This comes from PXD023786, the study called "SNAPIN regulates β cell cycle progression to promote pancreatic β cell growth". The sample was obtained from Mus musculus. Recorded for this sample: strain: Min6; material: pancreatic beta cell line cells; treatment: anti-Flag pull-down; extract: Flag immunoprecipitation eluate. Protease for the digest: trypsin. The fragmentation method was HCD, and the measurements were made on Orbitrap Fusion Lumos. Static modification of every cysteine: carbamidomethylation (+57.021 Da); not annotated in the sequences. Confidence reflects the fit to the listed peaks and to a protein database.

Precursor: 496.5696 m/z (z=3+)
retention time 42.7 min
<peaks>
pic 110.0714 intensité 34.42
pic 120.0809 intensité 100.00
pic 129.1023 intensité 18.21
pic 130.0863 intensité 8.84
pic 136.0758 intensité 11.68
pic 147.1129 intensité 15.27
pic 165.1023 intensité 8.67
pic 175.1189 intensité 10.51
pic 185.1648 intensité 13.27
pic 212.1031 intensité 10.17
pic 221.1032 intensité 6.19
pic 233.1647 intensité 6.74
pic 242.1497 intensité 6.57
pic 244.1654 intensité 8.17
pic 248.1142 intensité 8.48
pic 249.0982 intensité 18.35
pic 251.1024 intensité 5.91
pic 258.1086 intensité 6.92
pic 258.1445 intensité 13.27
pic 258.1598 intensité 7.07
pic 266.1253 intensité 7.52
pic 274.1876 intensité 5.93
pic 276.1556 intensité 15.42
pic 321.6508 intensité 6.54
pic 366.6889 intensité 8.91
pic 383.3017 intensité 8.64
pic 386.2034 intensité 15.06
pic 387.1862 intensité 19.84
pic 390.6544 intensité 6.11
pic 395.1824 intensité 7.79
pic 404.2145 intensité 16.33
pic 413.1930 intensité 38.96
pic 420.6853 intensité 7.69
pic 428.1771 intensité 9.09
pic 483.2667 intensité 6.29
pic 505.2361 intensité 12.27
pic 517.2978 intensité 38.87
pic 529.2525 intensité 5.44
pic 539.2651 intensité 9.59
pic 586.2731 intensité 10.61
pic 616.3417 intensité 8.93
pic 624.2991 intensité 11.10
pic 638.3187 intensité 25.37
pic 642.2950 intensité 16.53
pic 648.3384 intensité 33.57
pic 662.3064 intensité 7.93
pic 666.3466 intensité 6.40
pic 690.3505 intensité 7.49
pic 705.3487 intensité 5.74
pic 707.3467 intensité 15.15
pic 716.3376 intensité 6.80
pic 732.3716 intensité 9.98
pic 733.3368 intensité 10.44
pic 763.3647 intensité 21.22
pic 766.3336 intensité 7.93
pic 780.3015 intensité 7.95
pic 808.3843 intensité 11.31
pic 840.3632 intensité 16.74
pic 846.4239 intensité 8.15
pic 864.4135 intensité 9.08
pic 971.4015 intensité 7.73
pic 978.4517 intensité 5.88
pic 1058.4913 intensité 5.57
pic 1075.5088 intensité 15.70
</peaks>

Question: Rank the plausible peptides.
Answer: FQHPNTDMLQEK
Posterior probability: 99%

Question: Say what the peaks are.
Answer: 120.0809 = immonium F; 413.1930 = b(3)+; 517.2978 = y(4)+; 110.0714 = immonium H; 648.3384 = y(5)+; 763.3647 = y(6)+; 387.1862 = y(3)-NH3+; 129.1023 = y(1)-H2O+; 840.3632 = b(7)+; 404.2145 = y(3)+; 1075.5088 = y(9)+; 276.1556 = y(2)+; 147.1129 = y(1)+; 386.2034 = y(3)-H2O+; 258.1445 = y(2)-H2O+; 212.1031 = int PN; 428.1771 = int PNTD; 864.4135 = y(7)+; 130.0863 = y(1)-NH3+; 662.3064 = y(11)-NH3++; 395.1824 = b(3)-H2O+; 971.4015 = b(8)+; 420.6853 = b(7)++; 266.1253 = int QH; 258.1086 = int QE; 242.1497 = int LQ; 978.4517 = y(8)+; 1058.4913 = y(9)-NH3+; 529.2525 = y(9)-H2O++